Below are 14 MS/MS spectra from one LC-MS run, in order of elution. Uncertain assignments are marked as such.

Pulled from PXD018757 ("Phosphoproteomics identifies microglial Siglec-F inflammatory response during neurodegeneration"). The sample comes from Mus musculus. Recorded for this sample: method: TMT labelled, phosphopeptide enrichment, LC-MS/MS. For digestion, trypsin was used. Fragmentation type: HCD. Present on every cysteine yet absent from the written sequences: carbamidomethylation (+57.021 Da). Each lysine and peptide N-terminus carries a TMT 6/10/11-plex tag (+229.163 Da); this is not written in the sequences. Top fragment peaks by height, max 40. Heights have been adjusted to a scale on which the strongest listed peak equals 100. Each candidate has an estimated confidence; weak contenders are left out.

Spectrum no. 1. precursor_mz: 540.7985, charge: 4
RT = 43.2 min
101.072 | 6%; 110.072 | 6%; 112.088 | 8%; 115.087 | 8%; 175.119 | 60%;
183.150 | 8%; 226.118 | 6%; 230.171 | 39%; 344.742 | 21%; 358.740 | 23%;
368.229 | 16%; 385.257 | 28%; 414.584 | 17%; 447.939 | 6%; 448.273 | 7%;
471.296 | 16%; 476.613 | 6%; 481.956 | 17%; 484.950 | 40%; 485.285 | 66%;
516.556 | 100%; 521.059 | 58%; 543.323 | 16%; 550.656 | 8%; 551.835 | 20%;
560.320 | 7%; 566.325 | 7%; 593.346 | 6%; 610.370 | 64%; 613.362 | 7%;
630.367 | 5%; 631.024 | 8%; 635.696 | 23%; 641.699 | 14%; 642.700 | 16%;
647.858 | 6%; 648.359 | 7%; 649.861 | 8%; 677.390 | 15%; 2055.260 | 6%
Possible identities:
#1 EKPQSGRQT[Phospho]PQPLR (0.90)
#2 EKPQS[Phospho]GRQTPQPLR (0.05)
Molecular formula: C84[13C]8H157N26[15N]2O29P | Precursor mass error: +1.4 ppm | Explained intensity: 37% | Cleavages seen: 7 of 13 | Protein match: Rho GTPase-activating protein 21 (Arhgap21, Q6DFV3) | Taxon: Mus musculus | Order not shown by the fragments: E1-K2, P3-Q4, S5-G6, Q8-T9, P10-Q11, P12-L13
Fragment annotation (first sequence): 101.072 is Imm-Q; 112.088 is Imm-R-NH3; 175.119 is y1; 230.171 is cleaved tag; 358.740 is b2++; 368.229 is y3-NH3; 385.257 is y3; 414.584 is b7+++; 471.296 is b4++; 543.323 is b6++; 593.346 is y5-NH3; 610.370 is y5

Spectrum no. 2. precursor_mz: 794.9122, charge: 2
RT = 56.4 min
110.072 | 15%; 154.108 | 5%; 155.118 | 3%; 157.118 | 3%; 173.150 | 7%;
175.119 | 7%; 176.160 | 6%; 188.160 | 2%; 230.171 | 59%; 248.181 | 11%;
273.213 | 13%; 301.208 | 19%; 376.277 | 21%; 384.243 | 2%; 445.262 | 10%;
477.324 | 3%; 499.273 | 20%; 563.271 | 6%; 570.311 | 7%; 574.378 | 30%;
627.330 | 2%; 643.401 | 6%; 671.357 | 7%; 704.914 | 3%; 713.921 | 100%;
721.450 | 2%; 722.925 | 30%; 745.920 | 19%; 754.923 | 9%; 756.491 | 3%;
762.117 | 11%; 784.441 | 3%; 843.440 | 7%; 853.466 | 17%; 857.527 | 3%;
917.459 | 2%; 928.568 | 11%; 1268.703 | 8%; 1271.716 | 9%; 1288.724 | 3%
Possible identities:
#1 AM[Oxidation]DATLS[Phospho]PTK (0.98)
Molecular formula: C59[13C]8H116N13[15N]2O24PS | Precursor mass error: +7.1 ppm | Explained intensity: 46% | Cleavages seen: 5 of 9 | Protein match: Microtubule-actin cross-linking factor 1, isoforms 1/2/3/4 (Macf1, Q9QXZ0) | Taxon: Mus musculus | Order not shown by the fragments: M2-D3, A4-S7
Fragment annotation: 230.171 is cleaved tag; 273.213 is a1; 301.208 is b1; 376.277 is y1; 384.243 is b2-CH4SO; 477.324 is y2; 499.273 is b3-CH4SO; 563.271 is b3; 570.311 is b4-CH4SO; 574.378 is y3; 643.401 is y4-H3PO4; 671.357 is b5-CH4SO; 745.920 is prec-H3PO4++; 784.441 is b6-CH4SO; 857.527 is y6-H3PO4; 917.459 is b7-H3PO4; 928.568 is y7-H3PO4

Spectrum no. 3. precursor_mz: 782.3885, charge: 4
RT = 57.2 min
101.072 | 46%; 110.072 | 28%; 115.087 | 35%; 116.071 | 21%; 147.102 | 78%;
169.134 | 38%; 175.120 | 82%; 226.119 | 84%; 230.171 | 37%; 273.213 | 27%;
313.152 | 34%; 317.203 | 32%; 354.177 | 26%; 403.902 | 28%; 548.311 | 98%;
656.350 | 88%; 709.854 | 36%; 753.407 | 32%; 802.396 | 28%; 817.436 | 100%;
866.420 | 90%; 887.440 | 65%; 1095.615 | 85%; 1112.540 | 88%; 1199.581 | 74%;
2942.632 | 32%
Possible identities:
#1 SPS[Phospho]QQRLSPQGQQPVSPQSGSPQQQR (0.45)
#2 SPSQQRLS[Phospho]PQGQQPVSPQSGSPQQQR (0.40)
#3 anything else (0.15)
Protein match: Synapsin-3 (Syn3, Q8JZP2) | Taxon: Mus musculus
Fragment annotation (first sequence): 101.072 is Imm-Q; 175.120 is y1; 226.119 is int(PQ); 230.171 is cleaved tag; 313.152 is int(SPQ); 317.203 is b1; 354.177 is int(QQP); 548.311 is b8-H3PO4++; 656.350 is y5; 709.854 is b10++; 753.407 is b12-H3PO4++; 802.396 is b12++; 817.436 is b13-H3PO4++; 866.420 is b13++; 887.440 is y8; 1095.615 is b8-H3PO4; 1112.540 is y10; 1199.581 is y11

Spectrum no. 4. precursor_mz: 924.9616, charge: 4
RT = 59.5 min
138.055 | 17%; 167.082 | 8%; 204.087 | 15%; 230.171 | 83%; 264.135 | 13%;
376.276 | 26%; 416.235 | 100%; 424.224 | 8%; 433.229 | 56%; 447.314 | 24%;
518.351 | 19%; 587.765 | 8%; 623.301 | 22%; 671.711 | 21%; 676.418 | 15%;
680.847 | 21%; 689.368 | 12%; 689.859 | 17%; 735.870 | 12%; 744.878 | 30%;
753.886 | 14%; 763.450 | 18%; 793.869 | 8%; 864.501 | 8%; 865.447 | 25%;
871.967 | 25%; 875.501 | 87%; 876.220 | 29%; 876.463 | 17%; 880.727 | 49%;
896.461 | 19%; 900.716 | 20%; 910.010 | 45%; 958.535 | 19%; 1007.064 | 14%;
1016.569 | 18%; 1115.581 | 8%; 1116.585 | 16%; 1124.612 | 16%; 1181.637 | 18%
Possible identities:
#1 ADHRSS[Phospho]PNVANQPPS[Phospho]PGGKGPYTSGTAAK (0.90)
#2 ADHRS[Phospho]SPNVANQPPS[Phospho]PGGKGPYTSGTAAK (0.05)
Molecular formula: C144[13C]12H251N42[15N]3O54P2 | Precursor mass error: +2.9 ppm | Explained intensity: 64% | Cleavages seen: 12 of 28 | Protein match: Afadin (Afdn, Q9QZQ1) | Taxon: Mus musculus | Order not shown by the fragments: A1-D2, H3-N8, V9-Q12, P13-S15, P16-K19, P21-Y22, G25-T26
Fragment annotation (first sequence): 230.171 is cleaved tag; 376.276 is y1; 416.235 is b2; 433.229 is b6-H3PO4++; 447.314 is y2; 518.351 is y3; 587.765 is b8++; 676.418 is y5; 680.847 is b11-H3PO4++; 744.878 is b12-H3PO4++; 763.450 is y6; 793.869 is b12++; 864.501 is y7; 865.447 is b6-H3PO4; 875.501 is y14++; 910.010 is y15-H3PO4++; 958.535 is y16-H3PO4++; 1007.064 is y17-H3PO4++; 1124.612 is y9; 1181.637 is y10

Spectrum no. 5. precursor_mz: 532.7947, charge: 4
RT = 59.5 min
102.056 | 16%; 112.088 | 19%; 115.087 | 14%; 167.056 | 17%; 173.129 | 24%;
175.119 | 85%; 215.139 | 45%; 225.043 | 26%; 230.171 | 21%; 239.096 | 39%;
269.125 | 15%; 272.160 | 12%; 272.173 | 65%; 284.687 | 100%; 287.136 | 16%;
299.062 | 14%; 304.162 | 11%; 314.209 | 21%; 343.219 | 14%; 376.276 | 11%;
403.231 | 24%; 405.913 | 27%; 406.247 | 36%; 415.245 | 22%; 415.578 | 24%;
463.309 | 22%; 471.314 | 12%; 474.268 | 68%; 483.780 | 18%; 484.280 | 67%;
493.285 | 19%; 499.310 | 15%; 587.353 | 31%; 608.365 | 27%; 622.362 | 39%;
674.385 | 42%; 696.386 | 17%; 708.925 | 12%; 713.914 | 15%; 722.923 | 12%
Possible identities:
#1 RKQSSS[Phospho]EISLAVER (0.35)
#2 RKQS[Phospho]SSEISLAVER (0.30)
#3 RKQSS[Phospho]SEISLAVER (0.30)
Protein match: Protein PRRC2A (Prrc2a, Q7TSC1) | Taxon: Mus musculus
Fragment annotation (first sequence): 102.056 is Imm-E; 112.088 is Imm-R-NH3; 175.119 is y1; 230.171 is cleaved tag; 272.160 is int(SLA); 287.136 is y2-NH3; 304.162 is y2; 314.209 is int(ISL); 403.231 is y3; 474.268 is y4; 587.353 is y5; 622.362 is b7-H3PO4++; 674.385 is y6

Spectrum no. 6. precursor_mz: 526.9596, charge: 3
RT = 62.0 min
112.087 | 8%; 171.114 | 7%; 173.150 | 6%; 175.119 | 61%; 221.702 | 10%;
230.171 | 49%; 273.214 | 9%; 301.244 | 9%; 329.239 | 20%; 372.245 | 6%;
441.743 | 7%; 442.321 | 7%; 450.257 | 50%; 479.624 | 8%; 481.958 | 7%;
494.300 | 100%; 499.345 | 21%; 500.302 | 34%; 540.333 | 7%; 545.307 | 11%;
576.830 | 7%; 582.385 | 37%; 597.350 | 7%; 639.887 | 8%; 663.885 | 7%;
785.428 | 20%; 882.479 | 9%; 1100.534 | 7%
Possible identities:
#1 VLGT[Phospho]PTREQIR (0.99)
Molecular formula: C62[13C]4H117N19[15N]O22P | Precursor mass error: +4.8 ppm | Explained intensity: 80% | Cleavages seen: 6 of 10 | Order not shown by the fragments: P5-R7, E8-I10
Fragment annotation: 112.087 is Imm-R-NH3; 171.114 is int(LG); 175.119 is y1; 230.171 is cleaved tag; 301.244 is a1; 329.239 is b1; 441.743 is y7-NH3++; 442.321 is b2; 450.257 is y7++; 494.300 is prec-H3PO4+++; 499.345 is b3; 545.307 is y4; 576.830 is y10-H3PO4++; 582.385 is b4-H3PO4; 597.350 is b9-H3PO4++; 785.428 is y6-NH3; 882.479 is y7-NH3

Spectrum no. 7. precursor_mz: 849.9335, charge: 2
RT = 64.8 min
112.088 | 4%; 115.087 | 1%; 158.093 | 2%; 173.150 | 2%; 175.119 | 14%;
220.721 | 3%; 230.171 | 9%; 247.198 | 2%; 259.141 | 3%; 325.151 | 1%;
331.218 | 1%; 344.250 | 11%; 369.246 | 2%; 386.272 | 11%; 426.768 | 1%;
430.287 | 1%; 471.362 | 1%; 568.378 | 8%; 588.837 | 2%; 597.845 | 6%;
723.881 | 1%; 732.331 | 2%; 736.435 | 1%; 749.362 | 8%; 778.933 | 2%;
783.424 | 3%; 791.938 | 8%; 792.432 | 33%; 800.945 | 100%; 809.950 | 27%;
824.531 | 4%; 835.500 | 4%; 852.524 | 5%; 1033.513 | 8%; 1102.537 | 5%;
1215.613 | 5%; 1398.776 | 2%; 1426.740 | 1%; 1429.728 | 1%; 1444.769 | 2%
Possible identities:
#1 RLS[Phospho]GGAVPSASMTR (0.90)
Molecular formula: C64[13C]4H121N21[15N]O24PS | Precursor mass error: +2.2 ppm | Explained intensity: 63% | Cleavages seen: 4 of 13 | Protein match: Protein NDRG4 (Ndrg4, Q8BTG7) | Taxon: Mus musculus | Order not shown by the fragments: L2-S3, G4-V7, P8-T13
Fragment annotation: 112.088 is Imm-R-NH3; 158.093 is y1-NH3; 175.119 is y1; 230.171 is cleaved tag; 259.141 is y2-NH3; 386.272 is b1; 426.768 is b7-H3PO4++; 471.362 is a2; 568.378 is b3-H3PO4; 597.845 is b11-H3PO4++; 732.331 is y7-NH3; 749.362 is y7; 800.945 is prec-H3PO4++; 852.524 is b7-H3PO4; 1033.513 is y11; 1102.537 is y12-H3PO4; 1215.613 is y13-H3PO4; 1426.740 is b13-H3PO4

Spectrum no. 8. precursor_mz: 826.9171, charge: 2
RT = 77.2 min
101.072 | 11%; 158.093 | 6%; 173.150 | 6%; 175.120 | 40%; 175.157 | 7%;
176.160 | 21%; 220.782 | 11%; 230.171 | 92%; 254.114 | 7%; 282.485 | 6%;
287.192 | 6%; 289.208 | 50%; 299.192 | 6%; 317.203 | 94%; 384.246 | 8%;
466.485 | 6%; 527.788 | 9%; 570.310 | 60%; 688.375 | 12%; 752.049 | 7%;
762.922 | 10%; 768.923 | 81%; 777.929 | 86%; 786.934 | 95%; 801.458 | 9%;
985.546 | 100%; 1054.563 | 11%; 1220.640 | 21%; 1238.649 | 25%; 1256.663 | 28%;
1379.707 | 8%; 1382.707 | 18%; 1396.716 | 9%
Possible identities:
#1 SPSS[Phospho]PSLGSLQQR (0.95)
Molecular formula: C63[13C]4H115N19[15N]O26P | Precursor mass error: +3.8 ppm | Explained intensity: 63% | Cleavages seen: 5 of 12 | Protein match: CAP-Gly domain-containing linker protein 3 (Clip3, B9EHT4) | Taxon: Mus musculus | Order not shown by the fragments: P2-S4, P5-S6, G8-Q12
Fragment annotation: 101.072 is Imm-Q; 158.093 is y1-NH3; 175.120 is y1; 230.171 is cleaved tag; 289.208 is a1; 317.203 is b1; 527.788 is y10-H3PO4++; 570.310 is b4-H3PO4; 688.375 is y6; 777.929 is prec-H3PO4++; 801.458 is y7; 985.546 is y9; 1054.563 is y10-H3PO4; 1238.649 is y12-H3PO4

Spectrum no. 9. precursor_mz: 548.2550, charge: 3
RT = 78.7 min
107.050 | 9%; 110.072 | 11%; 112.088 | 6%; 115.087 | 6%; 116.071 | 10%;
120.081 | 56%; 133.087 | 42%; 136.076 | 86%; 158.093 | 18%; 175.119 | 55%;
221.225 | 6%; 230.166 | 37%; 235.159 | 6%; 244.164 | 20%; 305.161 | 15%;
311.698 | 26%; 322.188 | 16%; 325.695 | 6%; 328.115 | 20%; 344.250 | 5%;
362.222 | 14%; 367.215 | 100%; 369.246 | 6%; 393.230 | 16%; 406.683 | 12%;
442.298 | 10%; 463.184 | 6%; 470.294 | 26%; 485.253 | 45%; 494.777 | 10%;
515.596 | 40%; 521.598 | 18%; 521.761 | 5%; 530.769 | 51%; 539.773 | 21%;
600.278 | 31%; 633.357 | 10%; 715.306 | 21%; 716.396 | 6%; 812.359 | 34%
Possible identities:
#1 RTYT[Phospho]PDDYFR (0.99)
Molecular formula: C68[13C]4H105N17[15N]O24P | Precursor mass error: +2.5 ppm | Explained intensity: 72% | Cleavages seen: 8 of 9 | Protein match: Synaptotagmin-17 (Syt17, Q920M7) | Taxon: Mus musculus | Order not shown by the fragments: R1-T2
Fragment annotation: 112.088 is Imm-R-NH3; 120.081 is Imm-F; 136.076 is Imm-Y; 158.093 is y1-NH3; 175.119 is y1; 235.159 is b2-H2O++; 244.164 is b2++; 305.161 is y2-NH3; 322.188 is y2; 325.695 is b3++; 328.115 is int(PDD); 367.215 is b4-H3PO4++; 406.683 is y6++; 470.294 is b2-NH3; 485.253 is y3; 515.596 is prec-H3PO4+++; 530.769 is b7-H3PO4++; 600.278 is y4; 633.357 is b3-NH3; 715.306 is y5; 812.359 is y6

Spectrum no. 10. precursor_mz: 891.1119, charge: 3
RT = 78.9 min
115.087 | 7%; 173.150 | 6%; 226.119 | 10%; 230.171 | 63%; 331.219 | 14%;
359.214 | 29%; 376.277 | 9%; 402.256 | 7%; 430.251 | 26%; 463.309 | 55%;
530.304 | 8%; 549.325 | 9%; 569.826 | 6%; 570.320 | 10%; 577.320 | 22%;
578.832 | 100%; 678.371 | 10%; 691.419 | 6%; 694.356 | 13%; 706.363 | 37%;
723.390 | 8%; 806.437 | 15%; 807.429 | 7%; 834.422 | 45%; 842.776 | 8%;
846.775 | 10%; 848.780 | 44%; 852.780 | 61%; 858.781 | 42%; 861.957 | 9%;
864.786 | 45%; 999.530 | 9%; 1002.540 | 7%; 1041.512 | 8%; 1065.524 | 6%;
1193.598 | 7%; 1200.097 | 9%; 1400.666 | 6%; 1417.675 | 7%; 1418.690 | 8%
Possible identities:
#1 EAFEQPQTSST[Phospho]PPRDLDSK (0.40)
#2 EAFEQPQTS[Phospho]STPPRDLDSK (0.25)
#3 EAFEQPQTSS[Phospho]TPPRDLDSK (0.20)
#4 EAFEQPQT[Phospho]SSTPPRDLDSK (0.15)
Fragment annotation (first sequence): 226.119 is int(QP); 230.171 is cleaved tag; 331.219 is a1; 359.214 is b1; 376.277 is y1; 402.256 is a2; 430.251 is b2; 463.309 is y2; 530.304 is y7++; 549.325 is a3; 569.826 is y8-H2O++; 570.320 is y8-NH3++; 577.320 is b3; 578.832 is y8++; 678.371 is a4; 691.419 is y4; 694.356 is int(PPRDLD); 706.363 is b4; 834.422 is b5; 1417.675 is b11-H3PO4; 1418.690 is b11-H3PO4 iso1

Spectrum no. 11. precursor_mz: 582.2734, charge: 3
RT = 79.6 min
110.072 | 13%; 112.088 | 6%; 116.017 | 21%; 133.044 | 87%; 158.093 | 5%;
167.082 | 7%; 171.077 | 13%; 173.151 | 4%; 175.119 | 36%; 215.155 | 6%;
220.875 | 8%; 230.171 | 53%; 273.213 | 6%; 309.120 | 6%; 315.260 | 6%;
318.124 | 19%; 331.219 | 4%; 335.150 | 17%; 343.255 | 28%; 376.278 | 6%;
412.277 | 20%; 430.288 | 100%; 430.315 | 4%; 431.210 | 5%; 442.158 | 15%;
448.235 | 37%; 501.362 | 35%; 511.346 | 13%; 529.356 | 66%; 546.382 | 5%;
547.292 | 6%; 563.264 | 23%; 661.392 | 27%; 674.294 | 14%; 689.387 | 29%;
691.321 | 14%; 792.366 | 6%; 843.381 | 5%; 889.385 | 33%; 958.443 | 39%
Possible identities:
#1 LSVCPS[Phospho]TQDICR (0.95)
#2 LSVCPST[Phospho]QDICR (0.05)
Molecular formula: C65[13C]4H119N19[15N]O26PS2 | Precursor mass error: +5.5 ppm | Explained intensity: 81% | Cleavages seen: 10 of 11 | Protein match: E3 ubiquitin-protein ligase MARCHF1 (Marchf1, Q6NZQ8) | Taxon: Mus musculus | Order not shown by the fragments: P5-S6
Fragment annotation (first sequence): 112.088 is Imm-R-NH3; 133.044 is Imm-C(cam); 158.093 is y1-NH3; 175.119 is y1; 230.171 is cleaved tag; 315.260 is a1; 318.124 is y2-NH3; 335.150 is y2; 343.255 is b1; 412.277 is b2-H2O; 430.288 is b2; 431.210 is y3-NH3; 448.235 is y3; 501.362 is a3; 511.346 is b3-H2O; 529.356 is b3; 563.264 is y4; 661.392 is a4; 674.294 is y5-NH3; 689.387 is b4; 691.321 is y5; 792.366 is y6; 958.443 is y8-H3PO4

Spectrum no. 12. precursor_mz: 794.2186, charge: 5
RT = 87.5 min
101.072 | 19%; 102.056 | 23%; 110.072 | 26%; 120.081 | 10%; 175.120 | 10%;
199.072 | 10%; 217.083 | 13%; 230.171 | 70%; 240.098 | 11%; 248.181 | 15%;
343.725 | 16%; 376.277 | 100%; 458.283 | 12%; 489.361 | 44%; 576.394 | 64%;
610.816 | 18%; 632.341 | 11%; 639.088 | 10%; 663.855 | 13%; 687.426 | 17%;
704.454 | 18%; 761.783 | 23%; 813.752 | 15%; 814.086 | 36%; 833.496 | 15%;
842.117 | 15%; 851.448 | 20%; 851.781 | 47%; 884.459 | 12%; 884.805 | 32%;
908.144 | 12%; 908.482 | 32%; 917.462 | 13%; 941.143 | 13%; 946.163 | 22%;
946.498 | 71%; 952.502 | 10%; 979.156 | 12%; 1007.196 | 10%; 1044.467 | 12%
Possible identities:
#1 VES[Phospho]EESGDEEGKKHGGGGIVANLSEQSLK (0.55)
#2 VESEES[Phospho]GDEEGKKHGGGGIVANLSEQSLK (0.30)
#3 anything else (0.15)
Protein match: Protein phosphatase 1 regulatory subunit 7 (Ppp1r7, Q3UM45) | Taxon: Mus musculus
Fragment annotation (first sequence): 101.072 is Imm-Q; 102.056 is Imm-E; 110.072 is Imm-H; 230.171 is cleaved tag; 343.725 is y4-H2O++; 376.277 is y1; 458.283 is b2; 489.361 is y2; 576.394 is y3; 687.426 is y4-NH3; 704.454 is y4; 833.496 is y5; 1044.467 is b8-H3PO4

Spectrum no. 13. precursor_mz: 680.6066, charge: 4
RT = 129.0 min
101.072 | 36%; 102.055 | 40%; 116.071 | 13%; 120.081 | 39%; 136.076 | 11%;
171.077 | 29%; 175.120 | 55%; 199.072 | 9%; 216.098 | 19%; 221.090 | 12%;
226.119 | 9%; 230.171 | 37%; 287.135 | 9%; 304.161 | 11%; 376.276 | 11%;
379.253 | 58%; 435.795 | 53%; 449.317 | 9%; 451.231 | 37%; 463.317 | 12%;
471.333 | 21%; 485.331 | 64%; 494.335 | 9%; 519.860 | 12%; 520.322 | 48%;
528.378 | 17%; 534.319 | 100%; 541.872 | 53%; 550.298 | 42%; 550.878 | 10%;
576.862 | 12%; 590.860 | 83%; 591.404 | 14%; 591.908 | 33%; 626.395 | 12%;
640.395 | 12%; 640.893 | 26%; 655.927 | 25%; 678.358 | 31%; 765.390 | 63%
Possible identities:
#1 KTS[Phospho]LVIVESTDDQSQVFER (0.70)
#2 KT[Phospho]SLVIVESTDDQSQVFER (0.25)
Protein match: Ankyrin-2 (Ank2, Q8C8R3) | Taxon: Mus musculus
Fragment annotation (first sequence): 101.072 is Imm-Q; 102.055 is Imm-E; 120.081 is Imm-F; 175.120 is y1; 216.098 is int(QS); 226.119 is y3++; 230.171 is cleaved tag; 287.135 is y2-NH3; 304.161 is y2; 379.253 is b3-H3PO4++; 435.795 is b4-H3PO4++; 451.231 is y3; 485.331 is b5-H3PO4++; 534.319 is b5++; 541.872 is b6-H3PO4++; 550.298 is y4; 590.860 is b6++; 591.404 is b7-H3PO4++; 640.395 is b7++; 655.927 is b8-H3PO4++; 678.358 is y5; 765.390 is y6

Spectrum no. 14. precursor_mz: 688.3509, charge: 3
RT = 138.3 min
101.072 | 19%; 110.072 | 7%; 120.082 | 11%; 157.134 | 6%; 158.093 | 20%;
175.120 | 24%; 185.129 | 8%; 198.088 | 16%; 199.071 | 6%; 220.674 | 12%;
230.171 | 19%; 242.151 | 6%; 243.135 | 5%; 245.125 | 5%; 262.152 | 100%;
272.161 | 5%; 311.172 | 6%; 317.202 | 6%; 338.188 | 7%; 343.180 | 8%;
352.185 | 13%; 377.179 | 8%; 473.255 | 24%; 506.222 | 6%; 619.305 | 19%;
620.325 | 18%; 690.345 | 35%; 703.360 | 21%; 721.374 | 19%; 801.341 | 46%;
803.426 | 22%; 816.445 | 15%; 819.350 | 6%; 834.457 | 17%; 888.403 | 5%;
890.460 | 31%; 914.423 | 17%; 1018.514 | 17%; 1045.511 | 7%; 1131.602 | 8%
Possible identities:
#1 SSS[Phospho]FTLLQSLAIEDSR (0.55)
#2 SS[Phospho]SFTLLQSLAIEDSR (0.45)
Protein match: HECT domain E3 ubiquitin protein ligase 4 (Hectd4, E9Q2E4) | Taxon: Mus musculus
Fragment annotation (first sequence): 101.072 is Imm-Q; 120.082 is Imm-F; 157.134 is int(LA-CO); 158.093 is y1-NH3; 175.120 is y1; 185.129 is int(LA); 230.171 is cleaved tag; 242.151 is int(LQ); 243.135 is int(IE); 245.125 is y2-NH3; 262.152 is y2; 272.161 is int(SLA); 317.202 is b1; 377.179 is y3; 473.255 is b3-H3PO4; 506.222 is y4; 619.305 is y5; 620.325 is b4-H3PO4; 690.345 is y6; 721.374 is b5-H3PO4; 801.341 is b5-H2O; 803.426 is y7; 819.350 is b5; 834.457 is b6-H3PO4; 890.460 is y8; 914.423 is b6-H2O; 1018.514 is y9; 1045.511 is b7; 1131.602 is y10